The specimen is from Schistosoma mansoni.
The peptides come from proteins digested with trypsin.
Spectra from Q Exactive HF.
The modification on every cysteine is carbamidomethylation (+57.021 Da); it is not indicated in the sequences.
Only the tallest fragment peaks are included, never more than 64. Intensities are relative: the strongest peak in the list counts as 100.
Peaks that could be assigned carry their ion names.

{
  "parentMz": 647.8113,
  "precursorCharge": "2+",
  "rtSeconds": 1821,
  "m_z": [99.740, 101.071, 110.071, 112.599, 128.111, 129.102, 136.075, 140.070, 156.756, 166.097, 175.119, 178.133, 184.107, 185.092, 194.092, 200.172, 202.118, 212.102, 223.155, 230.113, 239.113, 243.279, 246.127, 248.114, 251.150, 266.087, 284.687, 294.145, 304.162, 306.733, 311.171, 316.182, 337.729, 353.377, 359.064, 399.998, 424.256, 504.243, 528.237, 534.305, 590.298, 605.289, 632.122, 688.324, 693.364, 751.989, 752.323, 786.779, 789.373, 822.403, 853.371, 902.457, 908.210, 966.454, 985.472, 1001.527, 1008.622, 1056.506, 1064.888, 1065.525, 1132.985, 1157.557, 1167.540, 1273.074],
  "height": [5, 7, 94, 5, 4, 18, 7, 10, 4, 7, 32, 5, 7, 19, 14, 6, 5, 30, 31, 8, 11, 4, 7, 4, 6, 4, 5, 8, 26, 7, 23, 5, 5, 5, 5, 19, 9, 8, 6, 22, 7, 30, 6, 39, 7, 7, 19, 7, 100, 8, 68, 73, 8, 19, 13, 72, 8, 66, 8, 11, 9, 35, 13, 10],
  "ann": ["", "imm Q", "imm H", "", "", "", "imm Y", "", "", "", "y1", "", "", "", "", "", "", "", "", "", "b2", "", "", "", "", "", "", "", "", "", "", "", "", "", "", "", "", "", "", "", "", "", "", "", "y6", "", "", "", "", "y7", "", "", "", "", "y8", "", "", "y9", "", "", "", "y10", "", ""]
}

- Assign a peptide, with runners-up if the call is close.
  HTAYEQSGVFR 99%

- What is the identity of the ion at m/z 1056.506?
  mz=1056.506; ion=y9; description=the last 9 residues (AYEQSGVFR), charge 1+